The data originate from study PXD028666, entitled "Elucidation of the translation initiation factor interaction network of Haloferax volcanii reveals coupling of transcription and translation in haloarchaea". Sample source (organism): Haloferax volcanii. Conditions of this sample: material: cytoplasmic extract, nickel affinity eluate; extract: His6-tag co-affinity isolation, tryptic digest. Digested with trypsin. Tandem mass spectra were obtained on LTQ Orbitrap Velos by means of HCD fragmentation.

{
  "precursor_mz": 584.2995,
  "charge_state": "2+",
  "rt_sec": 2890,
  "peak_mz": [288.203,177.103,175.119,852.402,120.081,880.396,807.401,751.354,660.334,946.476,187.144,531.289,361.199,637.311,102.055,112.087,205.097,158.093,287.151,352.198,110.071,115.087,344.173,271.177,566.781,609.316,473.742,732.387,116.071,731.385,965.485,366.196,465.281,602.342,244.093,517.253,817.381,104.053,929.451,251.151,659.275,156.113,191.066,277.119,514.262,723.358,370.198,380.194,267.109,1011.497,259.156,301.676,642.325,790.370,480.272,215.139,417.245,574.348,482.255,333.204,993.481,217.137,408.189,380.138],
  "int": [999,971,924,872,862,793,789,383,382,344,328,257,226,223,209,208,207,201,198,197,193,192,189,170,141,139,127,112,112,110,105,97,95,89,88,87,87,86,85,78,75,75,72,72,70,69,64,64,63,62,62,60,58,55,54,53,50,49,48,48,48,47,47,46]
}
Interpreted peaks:
y1+: 175.119
y2+: 288.203
y3+: 417.245
y4+: 531.289
y5+: 660.334
y6+: 807.401
y7++: 482.255
b2+: 205.097
b3+: 361.199
b5+: 637.311
b6+: 751.354
b7+: 880.396
b8+: 993.481
y1-NH3+: 158.093
y2-NH3+: 271.177
y4-NH3+: 514.262
y5-H2O+: 642.325
y6-NH3+: 790.370
y7-NH3+: 946.476
y7-NH3++: 473.742
b3-NH3+: 344.173
a2+: 177.103
a3+: 333.204
a5+: 609.316
a6+: 723.358
a7+: 852.402
a8+: 965.485
int. EN: 244.093
int. FE: 277.119
imm. E: 102.055
imm. R-NH3: 112.087
imm. F: 120.081
Proposed peptides:
- GFRFENEIR - 0.99
PTMs: none; Calculated mass: 1166.5833 Da; Precursor error: +1.0 ppm; Intensity explained: 76%; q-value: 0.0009; Observed mass: 1166.584 Da; Residues the ladder does not order: G1-F2